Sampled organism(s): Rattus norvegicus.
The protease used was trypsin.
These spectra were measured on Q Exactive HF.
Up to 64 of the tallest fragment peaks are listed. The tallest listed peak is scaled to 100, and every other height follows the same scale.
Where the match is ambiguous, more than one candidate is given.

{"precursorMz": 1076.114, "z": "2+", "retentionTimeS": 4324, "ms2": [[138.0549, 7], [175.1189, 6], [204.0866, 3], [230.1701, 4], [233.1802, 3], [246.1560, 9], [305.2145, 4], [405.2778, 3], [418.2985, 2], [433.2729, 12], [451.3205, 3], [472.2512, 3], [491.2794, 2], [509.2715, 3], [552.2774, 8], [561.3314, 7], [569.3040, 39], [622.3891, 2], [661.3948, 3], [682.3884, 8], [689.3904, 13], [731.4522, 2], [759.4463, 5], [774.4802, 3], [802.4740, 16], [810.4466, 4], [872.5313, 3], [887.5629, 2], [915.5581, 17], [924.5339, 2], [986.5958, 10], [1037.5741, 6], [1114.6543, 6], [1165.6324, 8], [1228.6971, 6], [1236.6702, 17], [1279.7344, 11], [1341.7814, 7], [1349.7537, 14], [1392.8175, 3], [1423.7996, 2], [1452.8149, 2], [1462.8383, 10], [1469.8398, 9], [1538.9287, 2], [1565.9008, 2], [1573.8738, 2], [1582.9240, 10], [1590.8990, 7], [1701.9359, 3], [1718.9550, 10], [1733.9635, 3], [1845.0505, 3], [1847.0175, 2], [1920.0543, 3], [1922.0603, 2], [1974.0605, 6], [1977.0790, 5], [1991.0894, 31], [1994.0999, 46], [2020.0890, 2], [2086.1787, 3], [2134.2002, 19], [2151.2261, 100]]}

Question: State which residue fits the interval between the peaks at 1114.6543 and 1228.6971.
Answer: The difference is 114.0428, which corresponds to asparagine (N), residue mass 114.0429.

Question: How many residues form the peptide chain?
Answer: Peptide length = 16 residues.

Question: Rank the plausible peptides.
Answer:
  [TMTpro]-QQQLLAQNLQLPPEAR - confident

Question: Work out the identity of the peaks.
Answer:
175.1189 y(1)
246.1560 y(2)
472.2512 y(4)
569.3040 y(5)
682.3884 y(6)
810.4466 y(7)
1037.5741 y(9)
1165.6324 y(10)
1236.6702 y(11)
1349.7537 y(12)
1462.8383 y(13)
1590.8990 y(14)
1718.9550 y(15)
433.2729 b(1)
561.3314 b(2)
689.3904 b(3)
802.4740 b(4)
915.5581 b(5)
986.5958 b(6)
1114.6543 b(7)
1228.6971 b(8)
1341.7814 b(9)
1469.8398 b(10)
1582.9240 b(11)
552.2774 y(5)-NH3
1573.8738 y(14)-NH3
1701.9359 y(15)-NH3
1452.8149 b(10)-NH3
1565.9008 b(11)-NH3
405.2778 a(1)
661.3948 a(3)
774.4802 a(4)
887.5629 a(5)
2151.2261 precursor
305.2145 tag ion

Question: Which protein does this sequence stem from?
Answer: Unconventional myosin-Va (Myo5a, Q9QYF3), residues 1354 to 1369.